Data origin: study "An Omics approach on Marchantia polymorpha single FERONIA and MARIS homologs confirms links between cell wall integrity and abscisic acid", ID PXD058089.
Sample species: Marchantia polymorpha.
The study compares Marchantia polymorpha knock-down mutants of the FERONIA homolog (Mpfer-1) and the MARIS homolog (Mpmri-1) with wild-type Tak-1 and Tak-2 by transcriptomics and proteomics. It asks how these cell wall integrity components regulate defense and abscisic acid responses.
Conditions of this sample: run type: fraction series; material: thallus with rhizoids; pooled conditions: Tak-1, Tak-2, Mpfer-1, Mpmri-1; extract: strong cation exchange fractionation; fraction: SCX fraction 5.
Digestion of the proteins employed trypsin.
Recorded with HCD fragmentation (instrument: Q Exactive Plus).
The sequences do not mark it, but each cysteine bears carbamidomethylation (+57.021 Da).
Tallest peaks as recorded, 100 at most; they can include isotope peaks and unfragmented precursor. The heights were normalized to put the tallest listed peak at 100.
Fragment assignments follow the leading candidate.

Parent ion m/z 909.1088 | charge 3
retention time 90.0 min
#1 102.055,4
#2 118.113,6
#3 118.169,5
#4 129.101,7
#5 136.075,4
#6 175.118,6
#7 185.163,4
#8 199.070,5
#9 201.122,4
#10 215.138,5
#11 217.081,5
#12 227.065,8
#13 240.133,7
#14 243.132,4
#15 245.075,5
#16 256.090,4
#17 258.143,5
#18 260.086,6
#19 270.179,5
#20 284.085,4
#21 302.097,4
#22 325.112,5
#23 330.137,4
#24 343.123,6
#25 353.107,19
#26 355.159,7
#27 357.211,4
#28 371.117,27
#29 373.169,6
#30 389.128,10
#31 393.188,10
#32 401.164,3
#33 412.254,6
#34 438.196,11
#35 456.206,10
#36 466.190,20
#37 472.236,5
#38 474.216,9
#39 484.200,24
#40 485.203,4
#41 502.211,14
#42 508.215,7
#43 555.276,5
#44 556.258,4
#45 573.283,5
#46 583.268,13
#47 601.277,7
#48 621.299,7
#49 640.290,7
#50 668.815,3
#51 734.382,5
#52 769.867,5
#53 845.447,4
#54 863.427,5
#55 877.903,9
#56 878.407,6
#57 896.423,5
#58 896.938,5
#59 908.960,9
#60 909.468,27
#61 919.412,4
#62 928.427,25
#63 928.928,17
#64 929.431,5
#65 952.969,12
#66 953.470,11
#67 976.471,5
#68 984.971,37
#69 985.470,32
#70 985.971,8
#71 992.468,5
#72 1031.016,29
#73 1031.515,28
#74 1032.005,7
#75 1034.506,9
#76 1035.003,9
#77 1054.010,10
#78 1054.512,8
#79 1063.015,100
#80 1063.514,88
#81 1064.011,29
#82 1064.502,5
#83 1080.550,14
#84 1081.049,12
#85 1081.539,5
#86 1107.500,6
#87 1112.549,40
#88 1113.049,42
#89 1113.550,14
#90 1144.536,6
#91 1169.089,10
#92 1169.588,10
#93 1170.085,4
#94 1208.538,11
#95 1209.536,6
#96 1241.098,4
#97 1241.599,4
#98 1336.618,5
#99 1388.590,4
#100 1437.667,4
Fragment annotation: 1063.015 is y19++, 1063.514 is y19++ 13C, 1113.049 is y20++ 13C, 1112.549 is y20++, 984.971 is y17++, 985.470 is y17++ 13C, 1031.016 is y19-CH4SO++, 1064.011 is y19++ 13C2, 1031.515 is y19-CH4SO++ 13C, 371.117 is b4-H2O, 928.427 is y16++, 484.200 is b5-H2O, 928.928 is y16++ 13C, 1080.550 is y20-CH4SO++, 1113.550 is y20++ 13C2, 502.211 is b5, 583.268 is b6-H2O, 1081.049 is y20-CH4SO++ 13C, 952.969 is y17-CH4SO++, 1208.538 is y10, 953.470 is y17-CH4SO++ 13C, 1054.010 is y19-H2O++, 389.128 is b4, 393.188 is y3, 1169.089 is y21++, 1169.588 is y21++ 13C, 877.903 is y15++, 1035.003 is y18++ 13C, 1034.506 is y18++, 474.216 is a5, 1054.512 is y19-H2O++ 13C, 227.065 is b2-H2O, 985.971 is y17++ 13C2, 640.290 is b7-H2O, 621.299 is y5, 508.215 is y4, 601.277 is b6, 240.133 is int GSL-H2O, 1209.536 is y10 13C, 878.407 is y15++ 13C, 175.118 is y1, 1144.536 is y10-CH4SO, 1107.500 is y9, 260.086 is int DGS, 373.169 is int DGSL, 245.075 is b2, 863.427 is y7, 769.867 is y13++, 258.143 is int GSL, 896.423 is y16-CH4SO++, 734.382 is y6, 929.431 is y16++ 13C2, 573.283 is a6, 992.468 is y8, 217.081 is a2, 215.138 is int LT, 270.179 is int LVG, 357.211 is int GSLV, 485.203 is b5-H2O 13C, 284.085 is b3-H2O, 102.055 is a1, 201.122 is int SL, 919.412 is y16-H2O++, 1170.085 is y21++ 13C2, 302.097 is b3, 1437.667 is y12, 243.132 is int EI, 668.815 is y11++
Top candidate: EDGSLVGVLTTDTTKTDEEILDM[+15.9949]AR
Posterior probability: 99%
Also possible: none
Error: +1.3 ppm
Intensity explained: 81%
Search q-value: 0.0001
Protein's organism: Marchantia polymorpha
Order taken from the database: E1-D2, T11-D12, M23-A24